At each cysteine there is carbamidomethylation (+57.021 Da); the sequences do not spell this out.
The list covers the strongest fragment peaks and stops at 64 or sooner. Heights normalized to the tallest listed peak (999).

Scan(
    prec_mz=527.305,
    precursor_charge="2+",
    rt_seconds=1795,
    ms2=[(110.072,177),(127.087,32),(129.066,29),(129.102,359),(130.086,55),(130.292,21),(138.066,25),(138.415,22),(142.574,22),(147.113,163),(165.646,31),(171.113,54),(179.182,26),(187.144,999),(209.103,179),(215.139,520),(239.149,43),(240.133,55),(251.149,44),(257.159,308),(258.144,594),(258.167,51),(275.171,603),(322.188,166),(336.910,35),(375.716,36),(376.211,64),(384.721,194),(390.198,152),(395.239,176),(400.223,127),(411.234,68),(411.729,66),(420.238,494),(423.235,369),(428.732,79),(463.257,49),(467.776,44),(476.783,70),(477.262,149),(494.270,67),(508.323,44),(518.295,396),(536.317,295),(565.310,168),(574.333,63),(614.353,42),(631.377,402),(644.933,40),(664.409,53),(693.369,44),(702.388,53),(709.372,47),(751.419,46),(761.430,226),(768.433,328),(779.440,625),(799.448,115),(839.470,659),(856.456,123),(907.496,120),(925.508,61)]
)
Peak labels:
y1 +K	147.11
y2 +Q	275.17
y3 +D	390.20
y4 +K	518.30
y5 +I	631.38
y6 +H	768.43
y6²⁺	384.72
y7 +A	839.47
y7²⁺	420.24
y8²⁺ +L	476.78
b2 +TL	215.14
b4 +AH	423.24
b5 +I	536.32
b6 +K	664.41
b7 +D	779.44
b8 +Q	907.50
y1-H2O	129.10
y1-NH3	130.09
y2-H2O	257.16
y2-NH3	258.14
y5-NH3	614.35
y6-H2O²⁺	375.72
y6-NH3²⁺	376.21
y7-H2O²⁺	411.23
y7-NH3²⁺	411.73
y8-H2O²⁺	467.78
b7-H2O	761.43
a2	187.14
a4	395.24
a5	508.32
internal AH	209.10
internal HI	251.15
internal LAH	322.19
internal HIKD	494.27
immonium H	110.07
Ranked matches:
#1 TLAHIKDQK (99%)
PTMs: none; Theoretical neutral mass: 1052.5978 Da; Cleavages seen: 8 of 8; Source protein: MHC class I polypeptide-related sequence A (MICA, Q29983); Measured neutral mass: 1052.595 Da; Stretches of unproven order: none

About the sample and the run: The material is from Homo sapiens. The spectra were recorded with HCD fragmentation.